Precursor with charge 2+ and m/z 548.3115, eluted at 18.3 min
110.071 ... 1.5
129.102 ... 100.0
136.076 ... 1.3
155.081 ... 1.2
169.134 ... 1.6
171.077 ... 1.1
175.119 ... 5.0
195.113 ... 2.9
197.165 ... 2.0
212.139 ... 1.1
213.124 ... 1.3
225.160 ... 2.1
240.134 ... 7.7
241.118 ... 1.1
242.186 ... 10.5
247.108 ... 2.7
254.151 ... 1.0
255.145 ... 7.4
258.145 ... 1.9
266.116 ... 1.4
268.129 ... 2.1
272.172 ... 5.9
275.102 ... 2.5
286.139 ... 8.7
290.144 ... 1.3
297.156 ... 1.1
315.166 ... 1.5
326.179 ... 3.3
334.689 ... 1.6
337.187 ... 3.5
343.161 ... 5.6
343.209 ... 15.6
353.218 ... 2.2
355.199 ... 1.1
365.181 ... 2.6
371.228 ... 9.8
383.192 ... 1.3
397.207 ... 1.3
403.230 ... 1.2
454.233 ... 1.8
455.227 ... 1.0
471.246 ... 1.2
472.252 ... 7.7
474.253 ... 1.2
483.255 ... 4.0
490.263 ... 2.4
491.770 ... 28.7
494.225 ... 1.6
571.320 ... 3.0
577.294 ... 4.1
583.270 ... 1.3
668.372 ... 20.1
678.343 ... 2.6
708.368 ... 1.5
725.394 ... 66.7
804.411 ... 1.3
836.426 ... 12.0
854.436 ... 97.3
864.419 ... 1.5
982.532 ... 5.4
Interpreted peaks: {"175.119": "y1 +R", "272.172": "y2 +P", "343.209": "y3 +A", "472.252": "y4 +E", "571.320": "y5 +V", "668.372": "y6 +P", "334.689": "y6^2", "725.394": "y7 +G", "854.436": "y8 +E", "982.532": "y9 +K", "491.770": "y9^2", "242.186": "b2 +IK", "371.228": "b3 +E", "255.145": "y2-NH3", "326.179": "y3-NH3", "455.227": "y4-NH3", "708.368": "y7-NH3", "836.426": "y8-H2O", "483.255": "y9-NH3^2", "225.160": "b2-NH3", "353.218": "b3-H2O", "254.151": "b5-H2O^2", "155.081": "int. GP", "240.134": "int. KE-H2O", "258.145": "int. KE", "297.156": "int. KEG-H2O", "315.166": "int. KEG", "383.192": "int. EGPV", "397.207": "int. PVEA"}
Candidate peptides:
1) IKEGPVEAPR (confidence 99%)
Modifications: none
Theoretical neutral mass: 1094.6084 Da
Precursor mass error: +0.0 ppm
Backbone bonds with an ion: 9 of 9
Precursor neutral mass: 1094.608 Da

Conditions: Conditions of this sample: run type: standard. Fragmented by HCD. The sample consists of synthetic peptides.